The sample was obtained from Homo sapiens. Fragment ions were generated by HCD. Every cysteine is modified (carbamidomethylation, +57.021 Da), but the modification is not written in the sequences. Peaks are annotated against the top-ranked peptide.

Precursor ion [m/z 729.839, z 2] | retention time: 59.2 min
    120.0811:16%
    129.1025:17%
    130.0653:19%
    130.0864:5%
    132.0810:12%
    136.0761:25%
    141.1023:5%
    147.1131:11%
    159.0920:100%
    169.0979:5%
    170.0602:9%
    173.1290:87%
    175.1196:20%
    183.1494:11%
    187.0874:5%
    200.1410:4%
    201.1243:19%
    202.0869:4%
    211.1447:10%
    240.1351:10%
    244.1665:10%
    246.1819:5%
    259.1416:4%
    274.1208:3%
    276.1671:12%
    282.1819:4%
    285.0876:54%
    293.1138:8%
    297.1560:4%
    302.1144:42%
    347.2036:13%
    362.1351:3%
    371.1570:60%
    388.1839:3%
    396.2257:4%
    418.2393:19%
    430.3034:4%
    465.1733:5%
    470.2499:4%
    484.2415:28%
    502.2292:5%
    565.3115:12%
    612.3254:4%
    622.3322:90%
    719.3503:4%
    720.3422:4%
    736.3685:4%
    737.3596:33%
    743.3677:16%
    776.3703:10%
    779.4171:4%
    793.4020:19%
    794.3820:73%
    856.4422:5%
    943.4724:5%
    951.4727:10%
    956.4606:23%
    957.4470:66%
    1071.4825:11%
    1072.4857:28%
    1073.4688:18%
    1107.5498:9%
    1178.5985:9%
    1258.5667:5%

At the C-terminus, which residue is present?
That is arginine (R).

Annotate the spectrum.
175.1196 [y1], 276.1671 [y2], 347.2036 [y3], 418.2393 [y4], 565.3115 [y5], 622.3322 [y6], 737.3596 [y7], 794.3820 [y8], 957.4470 [y9], 201.1243 [b2], 502.2292 [b4], 259.1416 [y2-NH3], 719.3503 [y7-H2O], 776.3703 [y8-H2O], 173.1290 [a2], 274.1208 [internal-WD-CO], 302.1144 [internal-WD], 120.0811 [imm(F)], 136.0761 [imm(Y)], 159.0920 [imm(W)]

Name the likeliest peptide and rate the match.
1. SIWDYGN[Deamidated]GFAATR	secure, 99%